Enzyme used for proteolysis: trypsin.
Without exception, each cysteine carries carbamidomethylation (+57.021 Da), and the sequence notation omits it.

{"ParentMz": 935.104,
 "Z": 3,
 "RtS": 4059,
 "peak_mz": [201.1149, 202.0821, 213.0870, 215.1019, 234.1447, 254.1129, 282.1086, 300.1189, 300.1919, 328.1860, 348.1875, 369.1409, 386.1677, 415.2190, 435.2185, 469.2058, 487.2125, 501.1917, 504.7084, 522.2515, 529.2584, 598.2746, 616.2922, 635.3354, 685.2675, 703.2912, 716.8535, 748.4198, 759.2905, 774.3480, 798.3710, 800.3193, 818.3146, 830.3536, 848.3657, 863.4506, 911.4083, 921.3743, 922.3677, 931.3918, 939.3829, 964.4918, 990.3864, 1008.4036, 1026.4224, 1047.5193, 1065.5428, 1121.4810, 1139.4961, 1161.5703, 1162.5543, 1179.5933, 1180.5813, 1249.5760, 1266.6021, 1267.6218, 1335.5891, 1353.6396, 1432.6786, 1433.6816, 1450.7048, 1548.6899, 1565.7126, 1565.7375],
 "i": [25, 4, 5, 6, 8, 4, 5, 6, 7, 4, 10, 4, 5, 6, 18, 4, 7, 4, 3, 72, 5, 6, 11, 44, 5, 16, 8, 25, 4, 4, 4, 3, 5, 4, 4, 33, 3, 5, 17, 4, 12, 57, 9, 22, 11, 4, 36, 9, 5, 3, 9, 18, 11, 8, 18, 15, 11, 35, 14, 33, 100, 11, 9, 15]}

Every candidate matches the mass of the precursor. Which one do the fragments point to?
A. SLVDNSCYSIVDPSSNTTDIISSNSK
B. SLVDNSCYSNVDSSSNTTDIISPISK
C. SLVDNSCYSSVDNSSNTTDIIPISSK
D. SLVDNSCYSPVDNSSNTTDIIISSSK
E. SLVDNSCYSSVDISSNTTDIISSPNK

A.

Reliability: 0.99
Marked peaks: 202.08 int NS, 213.09 int DP, 215.10 int VD, 234.14 y2, 282.11 int DPS-H2O, 300.12 int DPS, 300.19 b3, 328.19 int LVD, 348.19 y3, 386.17 int PSSN, 415.22 b4, 435.22 y4, 487.21 int PSSNT, 522.25 y5, 529.26 b5, 598.27 b6-H2O, 616.29 b6, 635.34 y6, 716.85 y14-H2O^2, 748.42 y7, 759.29 b7-NH3, 863.45 y8, 921.37 b8-H2O, 922.37 b8-NH3, 939.38 b8, 964.49 y9, 1008.40 b9-H2O, 1026.42 b9, 1047.52 y10-H2O, 1065.54 y10, 1121.48 b10-H2O, 1139.50 b10, 1161.57 y11-H2O, 1162.55 y11-NH3, 1179.59 y11, 1249.58 y12-NH3, 1266.60 y12, 1335.59 b12-H2O, 1353.64 y13, 1432.68 y14-H2O, 1433.68 y14-NH3, 1450.70 y14, 1548.69 y15-NH3, 1565.74 y15